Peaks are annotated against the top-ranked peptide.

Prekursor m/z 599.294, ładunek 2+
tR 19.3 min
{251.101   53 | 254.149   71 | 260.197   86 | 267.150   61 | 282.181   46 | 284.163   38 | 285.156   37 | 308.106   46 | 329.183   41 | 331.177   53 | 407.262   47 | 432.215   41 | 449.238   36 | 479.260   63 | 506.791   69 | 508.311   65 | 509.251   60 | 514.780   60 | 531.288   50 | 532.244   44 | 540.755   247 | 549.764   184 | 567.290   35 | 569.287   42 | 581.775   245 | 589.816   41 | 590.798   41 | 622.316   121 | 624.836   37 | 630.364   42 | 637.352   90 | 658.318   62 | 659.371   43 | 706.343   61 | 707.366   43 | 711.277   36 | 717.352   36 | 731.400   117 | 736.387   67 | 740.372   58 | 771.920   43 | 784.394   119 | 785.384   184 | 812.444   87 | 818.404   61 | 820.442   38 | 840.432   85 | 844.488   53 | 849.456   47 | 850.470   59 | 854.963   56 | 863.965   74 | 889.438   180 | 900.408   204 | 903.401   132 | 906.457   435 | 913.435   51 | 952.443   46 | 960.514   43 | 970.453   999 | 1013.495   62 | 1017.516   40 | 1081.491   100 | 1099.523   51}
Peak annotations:
m/z 260.197: y(2)
m/z 407.262: y(3)
m/z 508.311: y(4)
m/z 637.352: y(5)
m/z 784.394: y(6)
m/z 913.435: y(7)
m/z 970.453: y(8)
m/z 549.764: y(9)²⁺
m/z 285.156: b(3)
m/z 906.457: y(8)-CH4SO
m/z 952.443: y(8)-H2O
m/z 1081.491: y(9)-NH3
m/z 540.755: y(9)-H2O²⁺
m/z 267.150: b(3)-H2O
Likeliest peptide: VQGEM[Oxidation]ETFLK, firm, 99%
Modifications: oxidation on M5 | Bond coverage: 8 of 9 | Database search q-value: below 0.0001 | From protein: Uncharacterized protein (HNV28_20635, A0A7Y4IJZ3) | Protein positions: 63-72 | Observed mass: 1196.573 Da
Probably co-isolated: ADIDYGFAEAK/2 at m/z 600.28, with y(6) 622.316, y(7) 785.384, y(8) 900.408, y(9) 1013.495

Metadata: Taxon: Myxococcus xanthus. Sample conditions: material: cells; treatment: biotin 100 µM and cephalexin 35 µg/ml; time: 4 h; medium: 1% CTT liquid medium; extract: streptavidin enrichment of biotinylated proteins, on-bead tryptic digest. Protease: trypsin. Run on Orbitrap Exploris 480, fragmented with HCD.